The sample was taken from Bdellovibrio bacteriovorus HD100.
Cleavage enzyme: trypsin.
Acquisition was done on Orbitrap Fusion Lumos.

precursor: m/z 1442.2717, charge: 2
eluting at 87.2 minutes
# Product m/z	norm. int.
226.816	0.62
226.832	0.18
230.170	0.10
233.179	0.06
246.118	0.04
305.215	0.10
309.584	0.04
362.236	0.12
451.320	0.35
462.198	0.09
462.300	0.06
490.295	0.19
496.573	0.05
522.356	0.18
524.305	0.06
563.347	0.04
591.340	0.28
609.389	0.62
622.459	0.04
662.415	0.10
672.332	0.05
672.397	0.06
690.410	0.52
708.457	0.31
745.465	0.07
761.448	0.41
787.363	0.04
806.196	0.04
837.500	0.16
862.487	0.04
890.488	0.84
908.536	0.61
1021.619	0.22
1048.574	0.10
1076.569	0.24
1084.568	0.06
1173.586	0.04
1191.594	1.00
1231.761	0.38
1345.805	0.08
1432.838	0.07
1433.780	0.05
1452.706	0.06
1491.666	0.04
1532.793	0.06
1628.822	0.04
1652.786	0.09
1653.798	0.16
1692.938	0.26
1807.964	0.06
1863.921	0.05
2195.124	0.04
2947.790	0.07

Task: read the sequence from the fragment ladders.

The precursor sits at m/z 1442.2717 with charge 2+, so the neutral mass is 2882.529 Da.

Stepping through the y ions from the C-terminus, beginning from water plus a proton (19.018):
y1 451.320: +432.302 = K(+304.21)
y2 522.356: +71.036 = A
y3 609.389: +87.033 = S
y4 708.457: +99.068 = V
y5 837.500: +129.043 = E
y6 908.536: +71.036 = A
y7 1021.619: +113.083 = L/I
y9 1231.761: +210.142 = possibly L/I + P
y10 1345.805: +114.044 = N
y11 1432.838: +87.033 = S
y13 1692.938: +260.100 = possibly E + M, or L/I + M(+15.99), or P + Y
y14 1807.964: +115.026 = D
Last y ion to whole peptide (MH+): 1075.57 = an unassigned stretch

Series: b; read from: N-terminus; start: a proton (1.007):
b1 362.236: +361.229 = G with the terminal +304.21
b2 490.295: +128.059 = Q
b3 591.340: +101.045 = T
b4 690.410: +99.070 = V
b5 761.448: +71.038 = A
b6 890.488: +129.040 = E
b7 1076.569: +186.081 = W
b8 1191.594: +115.025 = D
b(n) 1652.786: +461.192 = an unassigned stretch

Partial sequence: [+304.2071]-GQTVAEWD<260.100>SN<210.142>LAEVSAK[+304.2071]. L is written for L/I.

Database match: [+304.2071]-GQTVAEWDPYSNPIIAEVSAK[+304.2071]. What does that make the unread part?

PY weighs 260.116, for the gap of 260.100.
PI weighs 210.137, for the gap of 210.142.
Whole peptide: calculated 2882.531 Da, measured 2882.529.

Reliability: firm, 99%
Identified fragments: y1 +K[+304.2071] at 451.320, y2 +A at 522.356, y3 +S at 609.389, y4 +V at 708.457, y5 +E at 837.500, y6 +A at 908.536, y7 +I at 1021.619, y9 +PI at 1231.761, y10 +N at 1345.805, y11 +S at 1432.838, y13 +PY at 1692.938, y14 +D at 1807.964, b1 +[+304.2071]-G at 362.236, b2 +Q at 490.295, b3 +T at 591.340, b4 +V at 690.410, b5 +A at 761.448, b6 +E at 890.488, b7 +W at 1076.569, b8 +D at 1191.594, b12 at 1652.786, b4-H2O at 672.397, b8-H2O at 1173.586, a2 at 462.300, a3 at 563.347, a4 at 662.415, a7 at 1048.574, PYSN internal at 462.198, PIIAE internal at 524.305, PYSNPI internal at 672.332, intact tag at 305.215, b12+i at 1653.798